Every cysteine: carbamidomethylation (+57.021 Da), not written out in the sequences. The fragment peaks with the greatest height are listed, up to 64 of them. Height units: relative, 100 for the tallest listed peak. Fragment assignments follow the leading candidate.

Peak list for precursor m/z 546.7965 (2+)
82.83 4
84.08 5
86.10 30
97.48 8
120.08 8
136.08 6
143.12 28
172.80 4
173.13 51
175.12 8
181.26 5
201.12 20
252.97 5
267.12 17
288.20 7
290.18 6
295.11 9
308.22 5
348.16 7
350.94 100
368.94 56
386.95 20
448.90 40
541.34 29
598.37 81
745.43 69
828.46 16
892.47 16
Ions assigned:
175.12,y1
288.20,y2
541.34,y5
598.37,y6
745.43,y7
892.47,y8
201.12,b2
348.16,b3
173.13,a2
267.12,internal M[Oxidation]F-28
295.11,internal M[Oxidation]F
86.10,immonium L/I
120.08,immonium F
Suggested sequence: SLM[Oxidation]FGPGVLR - secure, 99%
Modified residues: oxidation on M3
Formula: C49H81N13O13S
Calculated mass: 1091.5798 Da
Intensity explained: 53%
Cleavages seen: 6 of 9
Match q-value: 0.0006
Order not fixed by the main ion series: S1-L2, P6-V8

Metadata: The origin of the sample is Paramecium tetraurelia. Digest: trypsin. Spectra were acquired on timsTOF Pro 2.